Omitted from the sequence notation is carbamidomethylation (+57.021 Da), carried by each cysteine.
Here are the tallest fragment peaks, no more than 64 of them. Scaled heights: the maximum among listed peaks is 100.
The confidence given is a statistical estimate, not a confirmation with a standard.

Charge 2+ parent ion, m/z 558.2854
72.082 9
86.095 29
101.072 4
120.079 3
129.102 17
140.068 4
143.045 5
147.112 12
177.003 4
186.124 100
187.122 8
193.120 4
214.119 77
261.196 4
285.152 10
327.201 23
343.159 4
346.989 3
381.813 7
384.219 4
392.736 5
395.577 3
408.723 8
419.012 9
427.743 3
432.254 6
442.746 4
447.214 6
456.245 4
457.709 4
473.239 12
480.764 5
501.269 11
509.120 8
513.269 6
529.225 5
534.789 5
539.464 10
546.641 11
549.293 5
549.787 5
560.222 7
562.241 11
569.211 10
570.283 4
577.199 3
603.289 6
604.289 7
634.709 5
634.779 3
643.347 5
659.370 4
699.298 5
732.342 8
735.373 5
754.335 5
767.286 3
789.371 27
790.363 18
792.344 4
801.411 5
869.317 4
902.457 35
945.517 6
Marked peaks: y1 +K (147.112); y4 +NEG (447.214); y5 +D (562.241); y7 +GL (732.342); y8 +G (789.371); y9 +L (902.457); y10(2+) +V (501.269); b2 +NV (214.119); b3 +L (327.201); b4 +G (384.219); y1-H2O (129.102); a2 (186.124); prec-H2O(2+) (549.293); internal LDN (343.159); imm(V) (72.082); imm(L/I) (86.095)
Proposed peptide: NVLGGLDNEGK
Reliability: 99%
Other possibilities: -
Modified residues: none
Elemental formula: C46H78N14O18
Theoretical neutral mass: 1114.5619 Da
Mass error: -5.0 ppm
Explained intensity: 57%
Bonds covered: 7 of 10
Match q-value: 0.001
Measured neutral mass: 1114.556 Da
Peptide ends: one end was not made by the enzyme
Order taken from the database: G5-L6, N8-G10

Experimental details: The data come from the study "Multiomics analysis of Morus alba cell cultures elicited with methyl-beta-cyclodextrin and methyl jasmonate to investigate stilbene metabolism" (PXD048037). Species: Morus alba. Lyophilized cells washed, phenol protein extraction, methanol/ammonium acetate precipitation, trypsin digestion, C18 cleanup; Agilent 1290 UHPLC with AdvanceBio Peptide mapping column, 3-40% ACN gradient, 6550 iFunnel Q-TOF, Auto MS/MS top 20, label-free. Digest: trypsin. The measurements used 6550 iFunnel Q-TOF LC/MS as the mass spectrometer and CID for fragmentation.